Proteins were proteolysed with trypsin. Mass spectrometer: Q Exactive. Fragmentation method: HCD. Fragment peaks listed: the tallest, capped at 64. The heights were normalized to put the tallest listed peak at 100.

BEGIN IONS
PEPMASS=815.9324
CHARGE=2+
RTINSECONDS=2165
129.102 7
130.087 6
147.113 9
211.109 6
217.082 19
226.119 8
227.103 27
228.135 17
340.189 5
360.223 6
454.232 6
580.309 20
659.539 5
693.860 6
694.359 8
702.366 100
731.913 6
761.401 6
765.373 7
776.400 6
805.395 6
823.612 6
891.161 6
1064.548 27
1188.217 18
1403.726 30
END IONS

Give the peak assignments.
129.102 y1-H2O, 130.087 y1-NH3, 147.113 y1, 211.109 b2-NH3, 227.103 internal PE, 228.135 b2, 340.189 internal PEL, 360.223 y3, 454.232 b4, 580.309 y5, 693.860 y11-NH3++, 694.359 y11-NH3++ 13C, 702.366 y11++, 1064.548 y8, 1403.726 y11

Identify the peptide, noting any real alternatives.
INPELNQK[GG]GYNVK
Estimated confidence: 99%

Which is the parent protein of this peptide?
Dual specificity mitogen-activated protein kinase kinase 3 (Map2k3, O09110), residues 236 to 248.

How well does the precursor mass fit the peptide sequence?
Referenced to the computed m/z of 815.9310, the error is +1.7 ppm.

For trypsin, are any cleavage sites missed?
Missed sites: 0.